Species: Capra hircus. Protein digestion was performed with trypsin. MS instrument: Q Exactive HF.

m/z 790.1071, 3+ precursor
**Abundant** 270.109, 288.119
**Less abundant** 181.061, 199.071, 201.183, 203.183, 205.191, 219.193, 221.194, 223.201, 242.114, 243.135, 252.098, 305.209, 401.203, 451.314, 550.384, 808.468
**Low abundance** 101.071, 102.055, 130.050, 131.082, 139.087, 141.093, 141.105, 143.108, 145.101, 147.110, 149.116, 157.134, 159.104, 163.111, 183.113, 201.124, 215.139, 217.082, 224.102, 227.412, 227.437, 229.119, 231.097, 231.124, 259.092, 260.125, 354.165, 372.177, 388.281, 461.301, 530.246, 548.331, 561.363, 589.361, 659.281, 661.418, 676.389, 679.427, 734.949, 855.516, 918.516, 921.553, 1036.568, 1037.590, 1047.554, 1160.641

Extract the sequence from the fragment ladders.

The precursor has m/z 790.1071 and charge 3+, which gives a neutral mass of 2367.299 Da.

y fragments, read from the C-terminus, starting with one water and one proton (19.018):
y1 451.314: +432.296 = K(+304.21)
y2 550.384: +99.070 = V
y3 679.427: +129.043 = E
y4 808.468: +129.041 = E
y5 921.553: +113.085 = L/I
y6 1036.568: +115.015 = D
From the final y ion to the full peptide (MH+): 1331.74 = a stretch that the mass alone does not identify

b series, N-terminal end first, starting from the mass of a proton (1.007):
b1 130.050: +129.043 = perhaps E
b2 217.082: +87.032 = S
b3 288.119: +71.037 = A
b4 401.203: +113.084 = L/I
b5 530.246: +129.043 = E
b6 659.281: +129.035 = E

Given the precursor mass, the b ion at 659.281 and the y ion at 1036.568 break bonds that are 673.47 apart: a stretch that the mass alone does not identify

Reading, N- to C-terminus: [129.043 Da]SALEE[673.47 Da]DLEEVK(itraq8) (unresolved stretches are given as masses). Leu and Ile weigh the same, so both are written L.

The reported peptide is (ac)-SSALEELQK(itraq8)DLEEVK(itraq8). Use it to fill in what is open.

(ac)-S accounts for the 129.043 gap (calc. 129.043).
LQK(itraq8) accounts for the 673.47 gap (calc. 673.443).
Its calculated mass is 2367.299 Da, and the precursor gives 2367.299.

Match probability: 0.99
Fragment ions:
  101.07 immonium Q
  102.06 a1+
  130.05 b1+
  199.07 b2-H2O+
  201.12 int. DL-CO
  215.14 int. LE-CO
  217.08 b2+
  229.12 int. DL
  231.10 int. EE-CO
  243.14 int. LE
  259.09 int. EE
  260.13 a3+
  270.11 b3-H2O+
  288.12 b3+
  354.17 int. LEE-H2O
  372.18 int. LEE
  401.20 b4+
  451.31 y1+
  530.25 b5+
  548.33 int. K(itraq8)D
  550.38 y2+
  561.36 int. QK(itraq8)
  659.28 b6+
  661.42 y3-H2O+
  676.39 int. QK(itraq8)D
  679.43 y3+
  734.95 y7++
  808.47 y4+
  855.52 y9++
  921.55 y5+
  1036.57 y6+